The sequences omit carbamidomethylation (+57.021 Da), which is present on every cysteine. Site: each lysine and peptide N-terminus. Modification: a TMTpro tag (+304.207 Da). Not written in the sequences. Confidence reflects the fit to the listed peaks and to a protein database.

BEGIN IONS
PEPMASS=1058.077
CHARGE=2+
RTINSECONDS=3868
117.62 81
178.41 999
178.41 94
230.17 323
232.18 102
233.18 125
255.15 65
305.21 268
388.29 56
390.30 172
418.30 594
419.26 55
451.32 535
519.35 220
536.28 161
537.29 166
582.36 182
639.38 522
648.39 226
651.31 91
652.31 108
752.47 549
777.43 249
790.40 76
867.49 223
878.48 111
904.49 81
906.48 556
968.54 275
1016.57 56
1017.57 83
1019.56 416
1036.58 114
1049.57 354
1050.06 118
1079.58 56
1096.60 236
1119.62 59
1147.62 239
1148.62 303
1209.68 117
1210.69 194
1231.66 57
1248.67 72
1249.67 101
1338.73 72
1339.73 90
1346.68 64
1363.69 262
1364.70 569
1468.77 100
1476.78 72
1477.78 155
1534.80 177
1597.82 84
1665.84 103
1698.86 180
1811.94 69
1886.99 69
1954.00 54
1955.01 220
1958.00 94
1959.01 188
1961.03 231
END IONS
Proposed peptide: LTEEELQTDLGMK - 0.99
Modified residues: only the fixed ones
Calculated monoisotopic mass: 2114.1426 Da
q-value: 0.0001
Organism: Homo sapiens
Fragment ions:
cleaved tag 305.21
a1 390.30
b1 418.30
y1 451.32
b2 519.35
y2 582.36
y3 639.38
b3 648.39
y4 752.47
b4 777.43
y11-NH3++ 790.40
y5 867.49
a5 878.48
b5 906.48
y6 968.54
b6 1019.56
parent-NH3++ 1049.57
y7-NH3 1079.58
y7 1096.60
a7 1119.62
b7 1147.62
b7 isotope 1148.62
y8 1209.68
b8 1248.67
b8 isotope 1249.67
y9 1338.73
y9 isotope 1339.73
b9-NH3 1346.68
b9 1363.69
b10 1476.78

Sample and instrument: Organism(s): Homo sapiens. Enzyme: trypsin. Tandem mass spectra were obtained on Orbitrap Fusion Lumos by means of HCD fragmentation.